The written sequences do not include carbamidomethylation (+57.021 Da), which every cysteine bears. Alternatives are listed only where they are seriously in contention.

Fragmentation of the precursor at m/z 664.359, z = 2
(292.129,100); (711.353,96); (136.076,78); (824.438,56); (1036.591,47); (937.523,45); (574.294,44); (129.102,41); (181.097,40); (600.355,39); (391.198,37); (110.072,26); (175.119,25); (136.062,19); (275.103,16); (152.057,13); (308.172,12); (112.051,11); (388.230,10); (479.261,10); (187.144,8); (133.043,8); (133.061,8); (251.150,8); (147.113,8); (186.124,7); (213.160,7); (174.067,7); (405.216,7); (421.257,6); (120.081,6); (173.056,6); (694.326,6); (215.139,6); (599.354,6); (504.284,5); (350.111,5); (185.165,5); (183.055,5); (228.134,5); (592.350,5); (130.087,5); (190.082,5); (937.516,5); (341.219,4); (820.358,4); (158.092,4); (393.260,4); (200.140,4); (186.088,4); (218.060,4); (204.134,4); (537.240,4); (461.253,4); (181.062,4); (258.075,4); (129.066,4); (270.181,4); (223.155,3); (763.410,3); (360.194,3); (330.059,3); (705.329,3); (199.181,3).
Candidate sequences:
#1 YQVLLHGENVR: firm, 99%
Modifications: none
Calculated mass: 1326.7044 Da
Matched intensity: 66%
Neutral mass: 1326.703 Da
Explained peaks:
110.072,immonium H
136.076,immonium Y
158.092,y1-NH3
175.119,y1
185.165,int VL-CO
200.140,int QV-CO
213.160,int VL
223.155,int LH-CO
228.134,int QV
251.150,int LH
275.103,b2-NH3
292.129,b2
308.172,int LHG
341.219,int QVL
388.230,y3
391.198,b3
421.257,int LLHG
504.284,b4
574.294,y5
599.354,b5-H2O
694.326,y6-NH3
711.353,y6
824.438,y7
937.523,y8
1036.591,y9

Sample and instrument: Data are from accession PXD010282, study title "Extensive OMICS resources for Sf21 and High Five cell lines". Species listed for the study: Spodoptera frugiperda and Trichoplusia ni. Sample details: strain: Sf21; material: cells; extract: tryptic peptides, high pH reversed-phase prefractionated; method: MaxQuant Andromeda peak list, HCD FTMS. The peptides result from digestion with trypsin. Peaks come from MaxQuant's processed lists, in which most multiply charged fragments are given as 1+.